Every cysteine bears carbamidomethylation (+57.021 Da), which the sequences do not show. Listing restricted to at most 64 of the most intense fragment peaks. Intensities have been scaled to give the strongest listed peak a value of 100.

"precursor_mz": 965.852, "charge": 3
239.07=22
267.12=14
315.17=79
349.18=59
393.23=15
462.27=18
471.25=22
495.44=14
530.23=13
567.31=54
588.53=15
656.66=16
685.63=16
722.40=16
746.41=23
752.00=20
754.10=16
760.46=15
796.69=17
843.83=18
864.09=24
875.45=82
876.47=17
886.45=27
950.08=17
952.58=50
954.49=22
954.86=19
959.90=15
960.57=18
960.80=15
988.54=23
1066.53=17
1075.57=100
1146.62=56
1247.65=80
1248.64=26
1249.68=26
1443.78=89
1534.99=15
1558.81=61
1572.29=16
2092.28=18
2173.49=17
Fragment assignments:
349.18  y3 +SSR
462.27  y4 +L
746.41  y7 +NAV
875.45  y8 +E
988.54  y9 +I
1075.57  y10 +S
1146.62  y11 +A
1247.65  y12 +T
1443.78  y14 +PV
722.40  y14++
1558.81  y15 +D
315.17  b3 +NSI
471.25  b5 +VG
886.45  b9
567.31  int(PLAAVD)
Call: NSIVGSTLNPLAAVDPVTASIENAVLSSR
Estimated confidence: good
Alternatives: nothing close
Formula: C124H211N35O44
Theoretical neutral mass: 2894.5349 Da
Cleavages seen: 13 of 28
Observed mass: 2894.534 Da

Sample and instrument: Sample organism: Giardia lamblia ATCC 50803. Sample conditions: material: trophozoite cells; medium: TYI-S-33; strain: WB-C6; genotype: parental, metronidazole sensitive. Proteins were cut into peptides with trypsin. Spectra were acquired by HCD fragmentation; the instrument was Q Exactive Plus.